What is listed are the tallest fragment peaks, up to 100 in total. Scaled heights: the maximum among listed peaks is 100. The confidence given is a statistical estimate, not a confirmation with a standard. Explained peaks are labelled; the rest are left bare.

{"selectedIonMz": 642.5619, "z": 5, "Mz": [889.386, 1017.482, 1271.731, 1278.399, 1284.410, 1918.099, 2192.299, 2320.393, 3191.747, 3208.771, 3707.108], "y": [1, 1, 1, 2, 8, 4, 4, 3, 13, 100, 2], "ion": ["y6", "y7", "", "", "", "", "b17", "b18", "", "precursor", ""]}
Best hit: LRKARRKLIYEKAKHYHKEYRQMY
Estimated probability: 60%
Lower-ranked matches: something else [40%]

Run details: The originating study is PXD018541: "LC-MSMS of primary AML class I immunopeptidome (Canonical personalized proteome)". Sample from Homo sapiens. About 98 million thawed leukemic blasts were snap-frozen. MHC class I peptides were immunopurified and analysed by label-free LC-MS/MS on a Q Exactive HF, mostly in two technical replicates per sample. Conditions of this sample: material: leukemic blasts; clinical group: acute myeloid leukemia; extract: MHC class I peptides. Which protease was used? None; the peptides were measured undigested. The experiment used Q Exactive HF as its mass spectrometer.